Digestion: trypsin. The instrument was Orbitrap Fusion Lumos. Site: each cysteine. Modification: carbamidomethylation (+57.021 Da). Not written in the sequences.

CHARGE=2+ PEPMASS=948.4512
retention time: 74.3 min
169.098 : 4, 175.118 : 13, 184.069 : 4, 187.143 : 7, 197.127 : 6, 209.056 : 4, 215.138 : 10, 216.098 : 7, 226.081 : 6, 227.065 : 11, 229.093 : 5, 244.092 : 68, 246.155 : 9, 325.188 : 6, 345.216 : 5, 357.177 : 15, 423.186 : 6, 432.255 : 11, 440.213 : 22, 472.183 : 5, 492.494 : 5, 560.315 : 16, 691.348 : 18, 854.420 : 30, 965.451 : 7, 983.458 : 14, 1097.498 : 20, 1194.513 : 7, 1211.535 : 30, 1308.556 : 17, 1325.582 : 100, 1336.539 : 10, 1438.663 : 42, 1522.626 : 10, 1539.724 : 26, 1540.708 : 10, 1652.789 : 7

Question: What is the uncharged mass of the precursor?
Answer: Take the m/z, subtract 1.00728, multiply what remains by 2, and you get 1894.888 Da.

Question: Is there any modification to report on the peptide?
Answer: No, there is none to report.

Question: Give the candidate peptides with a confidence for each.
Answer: DQLTINNNEYMQSVAR [confident]

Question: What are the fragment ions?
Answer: 175.118 is y(1)+; 187.143 is internal LT-CO; 197.127 is internal LT-H2O; 215.138 is internal LT; 216.098 is a(2)+; 226.081 is b(2)-H2O+; 227.065 is b(2)-NH3+; 229.093 is internal NN; 244.092 is b(2)+; 246.155 is y(2)+; 357.177 is b(3)+; 432.255 is y(4)+; 440.213 is b(4)-H2O+; 560.315 is y(5)+; 691.348 is y(6)+; 854.420 is y(7)+; 965.451 is y(8)-H2O+; 983.458 is y(8)+; 1097.498 is y(9)+; 1194.513 is y(10)-NH3+; 1211.535 is y(10)+; 1308.556 is y(11)-NH3+; 1325.582 is y(11)+; 1438.663 is y(12)+; 1539.724 is y(13)+; 1652.789 is y(14)+

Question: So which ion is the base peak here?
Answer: m/z 1325.582: y(11)+, the last 11 residues (NNNEYMQSVAR), charge 1+.

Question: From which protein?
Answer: V-type proton ATPase subunit H (g.27062, A0A1B6FZX2, Cuerna arida), residues 182 to 197.